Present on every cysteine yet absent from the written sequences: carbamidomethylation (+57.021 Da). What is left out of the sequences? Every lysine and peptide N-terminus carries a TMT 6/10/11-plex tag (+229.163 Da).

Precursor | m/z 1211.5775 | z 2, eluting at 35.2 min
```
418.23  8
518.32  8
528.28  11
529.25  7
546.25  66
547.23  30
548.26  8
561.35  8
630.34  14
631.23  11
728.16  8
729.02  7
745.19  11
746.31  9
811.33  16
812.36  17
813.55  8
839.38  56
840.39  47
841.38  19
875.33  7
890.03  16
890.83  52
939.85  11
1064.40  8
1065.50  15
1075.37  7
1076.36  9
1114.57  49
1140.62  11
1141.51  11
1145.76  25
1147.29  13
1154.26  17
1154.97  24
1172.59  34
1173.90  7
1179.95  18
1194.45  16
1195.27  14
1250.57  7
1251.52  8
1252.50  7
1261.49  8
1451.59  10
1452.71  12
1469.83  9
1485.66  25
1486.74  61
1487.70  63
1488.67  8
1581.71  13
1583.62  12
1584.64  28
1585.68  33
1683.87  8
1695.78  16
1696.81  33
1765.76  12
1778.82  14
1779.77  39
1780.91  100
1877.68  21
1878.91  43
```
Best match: TSQPPVPQGEAEEDS(+79.97)QGK, 99%
Formula: C93[13C]8H163N24[15N]2O40P
Monoisotopic mass: 2421.1467 Da
Explained intensity: 47%
Measured neutral mass: 2421.140 Da
Residues the ladder does not order: T1-S2, P5-V6, G9-E10, A11-D14, Q16-K18
Labelled peaks: b2 (418.23), a3 (518.32), b3-H2O (528.28), b3 (546.25), b3 isotope (547.23), y3 (561.35), y4-H3PO4 (630.34), y4 (728.16), y5-H3PO4 (745.19), a6 (811.33), b6 (839.38), y15-H3PO4++ (890.03), y14++ (890.83), b8 (1064.40), y8 (1172.59), b10 (1250.57), y12-H3PO4 (1485.66), y11 (1486.74), y11 isotope (1487.70), y12 (1583.62), y13-H3PO4 (1584.64), y13-H3PO4 isotope (1585.68), y15-H3PO4 (1778.82), y14 (1779.77)

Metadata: Organism(s): Homo sapiens. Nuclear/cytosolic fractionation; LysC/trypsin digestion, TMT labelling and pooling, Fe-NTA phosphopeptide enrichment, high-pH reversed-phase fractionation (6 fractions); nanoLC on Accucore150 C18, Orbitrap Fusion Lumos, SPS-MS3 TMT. Conditions of this sample: strain: HEK293T; material: cells; extract: phosphopeptide enrichment (Fe-NTA); fraction: 2. Enzyme: trypsin. Tandem mass spectra were obtained on Orbitrap Fusion Lumos by means of CID fragmentation. MS2 resolution: low (0.5 m/z tolerance).